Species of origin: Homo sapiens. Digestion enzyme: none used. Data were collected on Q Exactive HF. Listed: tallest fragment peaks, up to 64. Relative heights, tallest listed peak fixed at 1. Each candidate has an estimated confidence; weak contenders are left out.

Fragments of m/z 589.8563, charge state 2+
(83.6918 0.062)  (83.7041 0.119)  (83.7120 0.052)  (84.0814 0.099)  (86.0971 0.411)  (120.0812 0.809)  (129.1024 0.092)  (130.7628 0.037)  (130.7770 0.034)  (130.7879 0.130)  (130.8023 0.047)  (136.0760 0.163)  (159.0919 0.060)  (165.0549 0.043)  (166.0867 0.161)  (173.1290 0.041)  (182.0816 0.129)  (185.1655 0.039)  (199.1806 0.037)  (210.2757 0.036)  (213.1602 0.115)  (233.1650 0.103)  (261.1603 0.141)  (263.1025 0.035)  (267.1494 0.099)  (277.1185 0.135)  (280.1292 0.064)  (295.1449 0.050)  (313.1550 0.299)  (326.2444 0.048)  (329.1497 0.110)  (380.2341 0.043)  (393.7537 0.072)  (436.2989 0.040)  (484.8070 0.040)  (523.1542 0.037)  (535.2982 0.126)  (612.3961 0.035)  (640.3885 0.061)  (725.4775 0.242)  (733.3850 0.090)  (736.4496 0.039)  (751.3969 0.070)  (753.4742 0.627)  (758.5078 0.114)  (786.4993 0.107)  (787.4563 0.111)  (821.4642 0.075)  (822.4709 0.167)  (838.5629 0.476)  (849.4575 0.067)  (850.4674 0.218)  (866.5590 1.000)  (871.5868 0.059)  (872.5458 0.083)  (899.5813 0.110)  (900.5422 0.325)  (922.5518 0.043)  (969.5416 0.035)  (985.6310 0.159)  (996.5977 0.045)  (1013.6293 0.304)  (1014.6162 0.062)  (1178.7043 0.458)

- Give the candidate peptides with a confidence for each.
  KQRQVLIFF
Estimated confidence: very strong, 99%
Alternative assignments: nothing close

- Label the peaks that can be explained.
  84.08 immonium K-NH3 | 86.10 immonium L/I | 120.08 immonium F | 166.09 y1+ | 185.17 int(VL-CO) | 213.16 int(VL) | 233.17 int(IF-CO) | 261.16 int(IF) | 295.14 y2-H2O+ | 313.16 y2+ | 326.24 int(VLI) | 612.40 a5+ | 640.39 b5+ | 725.48 a6+ | 736.45 b6-NH3+ | 753.47 b6+ | 838.56 a7+ | 866.56 b7+ | 922.55 y7+ | 985.63 a8+ | 996.60 b8-NH3+ | 1013.63 b8+ | 1178.70 prec+

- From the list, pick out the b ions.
  b5, b6, b7 and b8.

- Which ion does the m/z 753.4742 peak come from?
  Peak m/z 753.4742 -> b6+: the first 6 residues (KQRQVL), charge 1+.

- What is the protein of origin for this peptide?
  Protocadherin beta-2 (PCDHB2, Q9Y5E7), residues 12 to 20.